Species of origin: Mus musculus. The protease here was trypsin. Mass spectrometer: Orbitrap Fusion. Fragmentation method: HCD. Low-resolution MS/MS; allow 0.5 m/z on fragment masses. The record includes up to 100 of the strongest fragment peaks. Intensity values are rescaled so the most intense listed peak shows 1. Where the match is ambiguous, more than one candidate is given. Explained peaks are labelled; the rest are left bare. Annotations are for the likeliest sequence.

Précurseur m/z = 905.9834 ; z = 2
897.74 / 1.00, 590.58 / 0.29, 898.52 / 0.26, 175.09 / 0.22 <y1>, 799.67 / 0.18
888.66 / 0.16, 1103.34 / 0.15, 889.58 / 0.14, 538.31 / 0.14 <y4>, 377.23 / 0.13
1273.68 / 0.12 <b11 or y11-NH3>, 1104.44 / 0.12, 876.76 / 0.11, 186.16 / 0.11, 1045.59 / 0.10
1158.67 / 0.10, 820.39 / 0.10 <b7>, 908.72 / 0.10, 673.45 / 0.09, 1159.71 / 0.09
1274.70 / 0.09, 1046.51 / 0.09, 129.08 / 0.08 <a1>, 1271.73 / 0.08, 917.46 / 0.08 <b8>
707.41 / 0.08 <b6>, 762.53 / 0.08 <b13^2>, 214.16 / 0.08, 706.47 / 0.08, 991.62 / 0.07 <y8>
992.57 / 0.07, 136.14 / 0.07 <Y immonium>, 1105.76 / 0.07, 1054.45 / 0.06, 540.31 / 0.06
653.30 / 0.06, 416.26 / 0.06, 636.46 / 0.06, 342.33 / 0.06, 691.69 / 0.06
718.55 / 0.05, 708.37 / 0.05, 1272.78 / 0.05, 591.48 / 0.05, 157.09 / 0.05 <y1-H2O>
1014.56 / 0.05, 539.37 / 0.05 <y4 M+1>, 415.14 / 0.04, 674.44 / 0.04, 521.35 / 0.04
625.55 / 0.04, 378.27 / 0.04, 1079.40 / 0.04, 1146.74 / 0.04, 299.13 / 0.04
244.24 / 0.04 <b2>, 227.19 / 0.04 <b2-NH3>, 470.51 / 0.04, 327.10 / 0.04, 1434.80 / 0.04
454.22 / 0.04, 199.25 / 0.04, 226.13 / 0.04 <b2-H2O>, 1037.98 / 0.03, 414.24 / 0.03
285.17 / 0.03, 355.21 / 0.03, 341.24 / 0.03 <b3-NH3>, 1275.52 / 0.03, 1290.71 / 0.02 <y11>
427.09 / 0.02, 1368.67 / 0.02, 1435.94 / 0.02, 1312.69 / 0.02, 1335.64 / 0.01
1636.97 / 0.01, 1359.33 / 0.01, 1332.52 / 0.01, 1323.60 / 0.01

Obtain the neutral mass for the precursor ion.
Using (m/z − 1.00728) × 2, the mass is 1809.952 Da.

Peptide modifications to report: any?
No, none to report.

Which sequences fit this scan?
RSNYGELPVQEHLLR (high)

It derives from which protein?
Cytospin-A (Specc1l, Q2KN98), residues 906 to 920.

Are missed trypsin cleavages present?
1 left uncut: after R1.

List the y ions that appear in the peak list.
y1, y4, y8 and y11.

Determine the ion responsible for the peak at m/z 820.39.
m/z 820.39 is labelled b7, which refers to the first 7 residues (RSNYGEL), charge 1+.